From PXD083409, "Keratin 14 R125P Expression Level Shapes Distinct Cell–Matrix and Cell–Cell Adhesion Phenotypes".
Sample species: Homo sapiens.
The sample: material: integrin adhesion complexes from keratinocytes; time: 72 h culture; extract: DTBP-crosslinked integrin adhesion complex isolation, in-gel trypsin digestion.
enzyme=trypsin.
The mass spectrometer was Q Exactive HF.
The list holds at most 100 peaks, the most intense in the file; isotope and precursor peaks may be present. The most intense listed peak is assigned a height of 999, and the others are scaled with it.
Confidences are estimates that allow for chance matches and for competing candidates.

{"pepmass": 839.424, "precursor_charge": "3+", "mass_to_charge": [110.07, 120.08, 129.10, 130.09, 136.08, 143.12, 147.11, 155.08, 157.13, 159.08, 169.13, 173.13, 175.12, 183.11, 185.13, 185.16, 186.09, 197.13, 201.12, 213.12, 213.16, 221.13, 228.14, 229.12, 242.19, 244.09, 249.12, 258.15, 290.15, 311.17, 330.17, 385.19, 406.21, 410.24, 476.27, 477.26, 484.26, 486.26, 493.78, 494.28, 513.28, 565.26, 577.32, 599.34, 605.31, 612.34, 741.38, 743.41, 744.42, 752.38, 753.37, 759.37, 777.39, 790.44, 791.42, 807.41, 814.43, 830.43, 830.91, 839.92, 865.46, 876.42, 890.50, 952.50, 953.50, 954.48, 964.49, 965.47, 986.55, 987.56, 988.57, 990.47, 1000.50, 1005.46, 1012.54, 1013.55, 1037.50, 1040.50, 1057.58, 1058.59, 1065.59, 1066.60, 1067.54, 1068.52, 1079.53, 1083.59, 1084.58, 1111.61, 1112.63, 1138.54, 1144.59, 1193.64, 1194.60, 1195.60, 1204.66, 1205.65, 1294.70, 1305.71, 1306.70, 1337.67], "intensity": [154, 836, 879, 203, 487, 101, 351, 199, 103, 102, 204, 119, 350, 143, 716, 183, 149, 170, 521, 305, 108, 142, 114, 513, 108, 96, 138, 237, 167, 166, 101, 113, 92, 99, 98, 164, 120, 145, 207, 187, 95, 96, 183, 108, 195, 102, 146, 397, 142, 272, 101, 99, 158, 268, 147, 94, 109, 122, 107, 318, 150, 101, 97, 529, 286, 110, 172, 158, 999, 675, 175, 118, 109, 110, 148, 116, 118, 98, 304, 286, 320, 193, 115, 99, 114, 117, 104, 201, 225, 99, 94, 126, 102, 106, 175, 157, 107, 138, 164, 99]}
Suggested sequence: [+42.0106]-AVTGYKDPYTGQQISLFQAMQK 90%
Share of listed intensity explained: 33%
Cleavages seen: 13 of 21
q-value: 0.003
Protein: Plectin (PLEC, Q15149)
Location: 2910-2931
Taxon: Homo sapiens
Fragment assignments:
- 120.08: imm. F
- 129.10: y1-H2O
- 130.09: y1-NH3
- 136.08: imm. Y
- 147.11: y1
- 185.13: a2
- 213.12: b2
- 258.15: y2-NH3
- 406.21: y3
- 477.26: y4
- 605.31: y5
- 752.38: y6
- 759.37: b7-H2O
- 777.39: b7
- 865.46: y7
- 952.50: y8
- 953.50: y8 M+1
- 1037.50: b9
- 1065.59: y9
- 1066.60: y9 M+1
- 1138.54: b10
- 1193.64: y10